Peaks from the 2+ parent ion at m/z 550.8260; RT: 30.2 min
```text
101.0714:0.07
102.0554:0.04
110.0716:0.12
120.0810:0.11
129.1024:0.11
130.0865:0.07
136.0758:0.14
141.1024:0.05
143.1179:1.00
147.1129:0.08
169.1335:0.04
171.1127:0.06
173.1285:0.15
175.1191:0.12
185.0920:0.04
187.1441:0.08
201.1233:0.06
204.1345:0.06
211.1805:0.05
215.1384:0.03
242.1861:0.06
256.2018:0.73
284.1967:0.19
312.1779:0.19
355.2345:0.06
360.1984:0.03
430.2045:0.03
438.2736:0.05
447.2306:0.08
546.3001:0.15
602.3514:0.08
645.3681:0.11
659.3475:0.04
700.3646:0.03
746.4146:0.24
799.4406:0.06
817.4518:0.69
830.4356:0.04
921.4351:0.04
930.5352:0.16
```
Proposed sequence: [Carbamidomethyl]-LLATVVSGQR
Confidence: 85%
Mods: carbamidomethylation on the N-terminus
Mass error: +2.3 ppm
Cleavages seen: 8 of 9
Order not shown by the fragments: G8-Q9
Matched peaks: 101.0714 immonium Q; 143.1179 a1; 171.1127 b1; 173.1285 TV-CO internal; 175.1191 y1; 201.1233 TV internal; 256.2018 a2; 284.1967 b2; 355.2345 b3; 360.1984 y3; 430.2045 y4-NH3; 438.2736 b4-H2O; 447.2306 y4; 546.3001 y5; 645.3681 y6; 746.4146 y7; 799.4406 y8-H2O; 817.4518 y8; 930.5352 y9

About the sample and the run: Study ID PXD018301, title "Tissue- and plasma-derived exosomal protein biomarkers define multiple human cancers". Organisms in this study: Homo sapiens and Mus musculus. The study profiles the proteome of exosomes and exomeres from cancer cell lines, tissue explants, plasma and other bodily fluids to find pan-exosome markers and cancer-specific exosomal protein biomarkers. Conditions of this sample: strain: 4T1 (breast cancer cell line); material: exosomes from cell culture supernatant; extract: sequential ultracentrifugation, tryptic digest. Proteins were cut into peptides with trypsin. Fragmentation method: HCD.